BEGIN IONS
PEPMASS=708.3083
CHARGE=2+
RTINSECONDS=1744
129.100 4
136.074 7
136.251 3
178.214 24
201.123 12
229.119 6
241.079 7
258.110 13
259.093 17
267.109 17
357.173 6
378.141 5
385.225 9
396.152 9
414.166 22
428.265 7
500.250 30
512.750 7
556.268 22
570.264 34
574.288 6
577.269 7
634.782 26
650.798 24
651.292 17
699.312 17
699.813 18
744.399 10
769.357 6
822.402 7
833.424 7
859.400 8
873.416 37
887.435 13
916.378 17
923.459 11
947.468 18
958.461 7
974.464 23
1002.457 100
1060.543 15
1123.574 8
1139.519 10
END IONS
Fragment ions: 414.166 (y3+ +HEE); 916.378 (y7+); 650.798 (y10++ +LRD); 229.119 (b2+ +DL); 385.225 (b3+ +R); 500.250 (b4+ +D); 873.416 (b7+ +PFE); 1002.457 (b8+ +E); 1139.519 (b9+ +H); 570.264 (b9++); 634.782 (b10++ +E); 259.093 (y2-H2O+); 396.152 (y3-H2O+); 201.123 (a2+); 974.464 (a8+); 699.312 (p-H2O++); 267.109 (internal EH); 699.813 (p-H2O++ iso1)
Best hit: DLRDPFEEHEE
Assignment confidence: high, 99%
Also possible: n/a
Modified residues: none
Error: +1.4 ppm
Intensity explained: 64%
Bond coverage: 8 of 10
Order taken from the database: P5-E7

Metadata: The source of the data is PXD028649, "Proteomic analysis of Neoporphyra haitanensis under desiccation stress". organism=Pyropia haitanensis. Experimental condition: material: thalli; treatment: desiccation to 5% relative water content. Proteolysis was carried out with trypsin. Measured on Orbitrap Fusion Lumos (HCD).